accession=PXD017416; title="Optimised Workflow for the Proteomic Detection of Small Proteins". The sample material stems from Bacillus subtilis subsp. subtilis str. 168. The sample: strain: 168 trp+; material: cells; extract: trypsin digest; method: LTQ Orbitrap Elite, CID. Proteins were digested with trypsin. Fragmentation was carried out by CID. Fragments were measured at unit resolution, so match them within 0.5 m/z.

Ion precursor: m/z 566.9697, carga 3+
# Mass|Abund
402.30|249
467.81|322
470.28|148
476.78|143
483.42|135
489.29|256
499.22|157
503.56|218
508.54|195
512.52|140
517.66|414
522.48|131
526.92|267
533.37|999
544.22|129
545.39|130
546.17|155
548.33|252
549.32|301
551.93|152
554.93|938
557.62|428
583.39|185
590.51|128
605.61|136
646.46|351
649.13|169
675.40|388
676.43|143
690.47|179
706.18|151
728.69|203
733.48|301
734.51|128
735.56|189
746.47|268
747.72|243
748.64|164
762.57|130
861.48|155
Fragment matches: 533.37 = y4+; 646.46 = y5+; 733.48 = y6+; 526.92 = b10++; 402.30 = y3+; 583.39 = b11++; 690.47 = b7-H2O+; 649.13 = b12++; 861.48 = y7+; 706.18 = b13++; 483.42 = b9++; 762.57 = b14++; 545.39 = y9++; 734.51 = y6+ isotope
ID: SHILASVEQSLMNLR as its M+1 isotope
Confidence: 0.90
Modifications: none; Formula: C72H124N22O23S; Theoretical neutral mass: 1696.8930 Da; Explained intensity: 36%; Bond coverage: 8 of 14